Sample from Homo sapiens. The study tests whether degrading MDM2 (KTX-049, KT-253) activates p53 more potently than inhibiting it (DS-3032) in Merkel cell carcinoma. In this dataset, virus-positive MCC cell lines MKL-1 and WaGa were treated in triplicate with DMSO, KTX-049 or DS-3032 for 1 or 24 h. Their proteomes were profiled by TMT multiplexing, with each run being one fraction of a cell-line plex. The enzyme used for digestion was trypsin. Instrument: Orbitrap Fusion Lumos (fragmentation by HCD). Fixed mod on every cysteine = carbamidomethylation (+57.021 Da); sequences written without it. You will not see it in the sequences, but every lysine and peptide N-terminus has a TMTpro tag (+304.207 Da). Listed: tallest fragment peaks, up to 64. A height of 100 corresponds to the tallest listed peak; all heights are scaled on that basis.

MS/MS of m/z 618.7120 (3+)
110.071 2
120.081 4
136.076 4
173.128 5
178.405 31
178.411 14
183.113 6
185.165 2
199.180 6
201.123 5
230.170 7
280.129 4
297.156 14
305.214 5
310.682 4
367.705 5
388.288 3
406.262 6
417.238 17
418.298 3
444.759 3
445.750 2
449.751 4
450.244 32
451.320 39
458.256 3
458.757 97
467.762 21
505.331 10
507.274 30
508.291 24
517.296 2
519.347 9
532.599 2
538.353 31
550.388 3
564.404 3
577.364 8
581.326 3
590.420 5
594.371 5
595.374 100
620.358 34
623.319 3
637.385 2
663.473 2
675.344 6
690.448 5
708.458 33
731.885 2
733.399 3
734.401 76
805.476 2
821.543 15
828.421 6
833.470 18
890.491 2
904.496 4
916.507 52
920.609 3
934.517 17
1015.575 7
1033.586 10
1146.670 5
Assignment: SDINVTVLIGSK, probability 0.99
Calculated monoisotopic mass: 1853.1119 Da; Explained intensity: 57%; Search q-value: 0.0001; From protein: RAD50-interacting protein 1 (RINT1, Q6NUQ1); Location: 30-41; Neutral mass: 1853.114 Da
Marked peaks:
110.071 2 ?
120.081 4 ?
136.076 4 ?
173.128 5 int(VT-CO)
178.405 31 ?
178.411 14 ?
183.113 6 int(VT-H2O)
185.165 2 ?
199.180 6 ?
201.123 5 int(VT)
230.170 7 ?
280.129 4 ?
297.156 14 ?
305.214 5 intact tag
310.682 4 ?
367.705 5 ?
388.288 3 ?
406.262 6 ?
417.238 17 ?
418.298 3 ?
444.759 3 ?
445.750 2 ?
449.751 4 ?
450.244 32 ?
451.320 39 y1
458.256 3 ?
458.757 97 ?
467.762 21 ?
505.331 10 ?
507.274 30 b2
508.291 24 ?
517.296 2 ?
519.347 9 ?
532.599 2 ?
538.353 31 y2
550.388 3 ?
564.404 3 ?
577.364 8 y3-H2O
581.326 3 ?
590.420 5 ?
594.371 5 ?
595.374 100 y3
620.358 34 b3
623.319 3 ?
637.385 2 ?
663.473 2 ?
675.344 6 ?
690.448 5 y4-H2O
708.458 33 y4
731.885 2 ?
733.399 3 ?
734.401 76 b4
805.476 2 a5
821.543 15 y5
828.421 6 ?
833.470 18 b5
890.491 2 ?
904.496 4 ?
916.507 52 b6-H2O
920.609 3 y6
934.517 17 b6
1015.575 7 b7-H2O
1033.586 10 b7
1146.670 5 b8